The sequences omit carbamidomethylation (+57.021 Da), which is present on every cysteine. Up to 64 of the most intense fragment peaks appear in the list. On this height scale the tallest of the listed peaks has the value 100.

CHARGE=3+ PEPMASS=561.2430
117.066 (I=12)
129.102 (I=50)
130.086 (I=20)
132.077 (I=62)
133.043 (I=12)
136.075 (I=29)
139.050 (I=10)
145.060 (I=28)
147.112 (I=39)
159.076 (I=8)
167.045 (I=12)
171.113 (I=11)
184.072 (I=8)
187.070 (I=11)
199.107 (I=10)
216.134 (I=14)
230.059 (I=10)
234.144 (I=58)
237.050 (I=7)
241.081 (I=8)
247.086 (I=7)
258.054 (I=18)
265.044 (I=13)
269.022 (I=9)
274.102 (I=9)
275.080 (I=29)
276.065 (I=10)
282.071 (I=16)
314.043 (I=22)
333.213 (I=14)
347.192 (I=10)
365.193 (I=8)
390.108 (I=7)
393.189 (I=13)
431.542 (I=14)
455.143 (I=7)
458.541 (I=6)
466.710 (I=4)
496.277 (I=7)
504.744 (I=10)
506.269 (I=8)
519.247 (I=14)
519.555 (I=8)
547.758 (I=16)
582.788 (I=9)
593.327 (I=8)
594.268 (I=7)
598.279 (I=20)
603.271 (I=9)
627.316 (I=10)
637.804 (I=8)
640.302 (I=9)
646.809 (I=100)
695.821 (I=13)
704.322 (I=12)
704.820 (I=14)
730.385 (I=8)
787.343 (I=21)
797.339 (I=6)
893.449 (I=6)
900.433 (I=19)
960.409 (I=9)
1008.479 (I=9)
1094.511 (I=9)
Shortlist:
1. NCDPTGHLCMYVSK - high, 99%
Mods: only the fixed ones; Formula: C69H108N20O23S3; Monoisotopic mass: 1680.7058 Da; Mass error: +0.8 ppm; Share of listed intensity explained: 63%; Bonds covered: 12 of 13; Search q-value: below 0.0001; Observed mass: 1680.707 Da
Fragment ions: y11^2+ = 646.809, y2 = 234.144, y1-H2O = 129.102, y1 = 147.112, Y immonium = 136.075, b2 = 275.080, y6 = 787.343, y1-NH3 = 130.086, y10^2+ = 598.279, y7 = 900.433, b2-NH3 = 258.054, y9^2+ = 547.758, y3 = 333.213, y8^2+ = 519.247, y12^2+ isotope = 704.820, y11^3+ = 431.542, y2-H2O = 216.134, int(PTGH) = 393.189, y12^2+ = 704.322, C(cam) immonium = 133.043, int(PT-CO) = 171.113, int(PT) = 199.107, int(CD) = 276.065, y5 = 627.316, y9 = 1094.511, y11-H2O^2+ = 637.804, int(TG) = 159.076, int(PTGHL) = 506.269, b3 = 390.108, int(CMY) = 455.143, y4 = 496.277, a2 = 247.086

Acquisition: Material from Trichoplax sp. H2 was analysed. Sample conditions: material: whole animals. Protease: trypsin. The fragmentation method was HCD, and the measurements were made on Q Exactive.